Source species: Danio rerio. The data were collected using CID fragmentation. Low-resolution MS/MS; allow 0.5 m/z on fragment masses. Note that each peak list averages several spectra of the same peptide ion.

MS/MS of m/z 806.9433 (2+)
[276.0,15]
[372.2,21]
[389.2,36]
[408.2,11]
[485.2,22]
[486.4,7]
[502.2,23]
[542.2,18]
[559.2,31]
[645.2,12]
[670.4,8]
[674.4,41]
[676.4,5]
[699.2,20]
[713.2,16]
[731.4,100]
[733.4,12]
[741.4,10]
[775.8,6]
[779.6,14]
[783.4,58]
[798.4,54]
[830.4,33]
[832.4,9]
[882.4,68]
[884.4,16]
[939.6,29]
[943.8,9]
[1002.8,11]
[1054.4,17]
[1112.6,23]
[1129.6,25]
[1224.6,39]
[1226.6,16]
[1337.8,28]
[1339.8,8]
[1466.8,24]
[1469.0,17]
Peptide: (ac)-TDLLGQIVGDGLLEK (99%)
Formula: C71H121N17O25; Backbone bonds with an ion: 12 of 14; Residues the ladder does not order: T1-L3
Annotated peaks: 276.0 y2 | 372.2 b3 | 389.2 y3 | 485.2 b4 | 486.4 b4 13C | 502.2 y4 | 542.2 b5 | 559.2 y5 | 670.4 b6 | 674.4 y6 | 713.2 y7-18 | 731.4 y7 | 783.4 b7 | 830.4 y8 | 882.4 b8 | 939.6 b9 | 943.8 y9 | 1054.4 b10 | 1224.6 b12 | 1337.8 b13 or y13-17 | 1466.8 b14